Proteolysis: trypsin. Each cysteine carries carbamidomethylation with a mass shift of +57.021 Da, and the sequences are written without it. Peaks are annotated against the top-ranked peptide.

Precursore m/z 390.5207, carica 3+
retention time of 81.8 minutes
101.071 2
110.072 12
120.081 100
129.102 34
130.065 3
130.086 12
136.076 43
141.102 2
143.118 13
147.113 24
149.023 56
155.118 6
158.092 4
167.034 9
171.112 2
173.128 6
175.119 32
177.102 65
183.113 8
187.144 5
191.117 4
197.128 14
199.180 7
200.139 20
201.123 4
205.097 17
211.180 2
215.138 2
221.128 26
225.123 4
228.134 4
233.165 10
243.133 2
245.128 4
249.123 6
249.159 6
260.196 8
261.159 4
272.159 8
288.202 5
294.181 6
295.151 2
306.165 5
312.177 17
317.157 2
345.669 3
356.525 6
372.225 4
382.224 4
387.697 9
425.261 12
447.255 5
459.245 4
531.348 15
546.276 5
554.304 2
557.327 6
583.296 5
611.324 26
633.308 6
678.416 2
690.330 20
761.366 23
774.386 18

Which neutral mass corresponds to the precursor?
It is 1168.540 Da, since (m/z − 1.00728) × 3 gives that value.

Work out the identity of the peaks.
175.119 y1 +R | 312.177 y2 +H | 459.245 y3 +F | 546.276 y4 +S | 633.308 y5 +S | 317.157 y5++ | 690.330 y6 +G | 345.669 y6++ | 761.366 y7 +A | 205.097 b2 +GF | 158.092 y1-NH3 | 295.151 y2-NH3 | 177.102 a2 | 110.072 imm(H) | 120.081 imm(F)

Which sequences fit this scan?
GFGFAGSSFHR
Match confidence: 0.99
Other contenders: nothing close